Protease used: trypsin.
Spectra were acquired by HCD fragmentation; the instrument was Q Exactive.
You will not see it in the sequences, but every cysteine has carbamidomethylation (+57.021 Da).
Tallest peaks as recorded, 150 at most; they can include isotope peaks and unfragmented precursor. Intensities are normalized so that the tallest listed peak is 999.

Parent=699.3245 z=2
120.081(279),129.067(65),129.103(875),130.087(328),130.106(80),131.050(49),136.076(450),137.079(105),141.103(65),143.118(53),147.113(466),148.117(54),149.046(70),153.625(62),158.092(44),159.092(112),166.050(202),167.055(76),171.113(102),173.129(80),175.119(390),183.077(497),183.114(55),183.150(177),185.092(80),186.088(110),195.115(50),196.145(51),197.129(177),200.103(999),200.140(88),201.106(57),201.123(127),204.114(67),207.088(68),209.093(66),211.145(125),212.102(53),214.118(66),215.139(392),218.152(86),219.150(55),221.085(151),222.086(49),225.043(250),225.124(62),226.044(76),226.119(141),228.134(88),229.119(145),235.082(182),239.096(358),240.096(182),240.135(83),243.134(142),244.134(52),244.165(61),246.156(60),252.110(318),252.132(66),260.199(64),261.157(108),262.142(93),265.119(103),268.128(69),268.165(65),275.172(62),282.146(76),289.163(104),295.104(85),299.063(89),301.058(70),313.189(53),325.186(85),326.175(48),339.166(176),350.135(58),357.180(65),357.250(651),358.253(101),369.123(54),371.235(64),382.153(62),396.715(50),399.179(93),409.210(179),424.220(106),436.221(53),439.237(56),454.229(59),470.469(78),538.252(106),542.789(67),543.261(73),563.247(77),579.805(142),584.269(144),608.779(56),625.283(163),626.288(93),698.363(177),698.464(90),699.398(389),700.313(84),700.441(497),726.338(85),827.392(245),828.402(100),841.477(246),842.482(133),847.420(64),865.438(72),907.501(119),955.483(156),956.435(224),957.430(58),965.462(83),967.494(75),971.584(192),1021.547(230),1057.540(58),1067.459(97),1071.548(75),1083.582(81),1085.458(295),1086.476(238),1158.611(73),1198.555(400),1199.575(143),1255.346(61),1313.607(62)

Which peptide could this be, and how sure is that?
AQIEETTSEFDK [0.99]

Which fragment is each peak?
immonium F 120.081
y1-H2O 129.103
y1-NH3 130.087
y1-H2O 13C 130.106
y1 147.113
y1 13C 148.117
b2-NH3 183.077
b2 200.103
b2 13C 201.106
y2-H2O 244.134
y2 262.142
b3 313.189
y3 409.210
b4-H2O 424.220
y4 538.252
y5 625.283
y5 13C 626.288
y6 726.338
y7 827.392
y7 13C 828.402
y8 956.435
y8 13C 957.430
y9-H2O 1067.459
y9 1085.458
y10 1198.555

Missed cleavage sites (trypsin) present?
No site was missed.

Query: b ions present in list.
b2 and b3.